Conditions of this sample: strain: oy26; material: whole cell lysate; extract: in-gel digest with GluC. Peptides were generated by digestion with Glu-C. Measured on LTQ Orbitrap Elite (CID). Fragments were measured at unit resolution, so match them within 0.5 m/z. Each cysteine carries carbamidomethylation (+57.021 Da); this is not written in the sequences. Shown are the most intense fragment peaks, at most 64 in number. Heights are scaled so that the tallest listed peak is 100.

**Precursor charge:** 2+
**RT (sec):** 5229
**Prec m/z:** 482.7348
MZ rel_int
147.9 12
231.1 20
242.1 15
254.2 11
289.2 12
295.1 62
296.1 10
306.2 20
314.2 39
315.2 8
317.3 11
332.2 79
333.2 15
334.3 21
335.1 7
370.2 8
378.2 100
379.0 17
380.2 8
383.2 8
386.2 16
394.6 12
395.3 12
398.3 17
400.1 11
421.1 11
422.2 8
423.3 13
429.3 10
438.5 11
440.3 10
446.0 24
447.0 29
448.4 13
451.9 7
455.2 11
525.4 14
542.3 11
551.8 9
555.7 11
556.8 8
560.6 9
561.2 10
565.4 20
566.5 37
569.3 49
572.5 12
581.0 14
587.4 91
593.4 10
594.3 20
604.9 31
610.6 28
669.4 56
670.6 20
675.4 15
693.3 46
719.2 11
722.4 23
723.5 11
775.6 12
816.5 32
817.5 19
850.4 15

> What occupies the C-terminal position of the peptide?
The residue is glutamate (E).

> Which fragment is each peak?
- 147.9: y1+
- 378.2: y3+
- 525.4: y4+
- 693.3: y6+
- 440.3: b5+
- 587.4: b6+
- 675.4: y6-H2O+
- 254.2: b3-H2O+
- 569.3: b6-H2O+
- 379.0: y3+ 13C

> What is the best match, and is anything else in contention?
ASIPAFTEE, probability 99%

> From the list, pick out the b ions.
b5 and b6.

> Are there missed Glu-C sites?
Yes, 1: after E8.

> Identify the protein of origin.
Uncharacterized protein C458.02c (SPAC458.02c, Q9P3W6), residues 277 to 285.

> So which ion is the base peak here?
It is y3+ at m/z 378.2: the last 3 residues (TEE), charge 1+.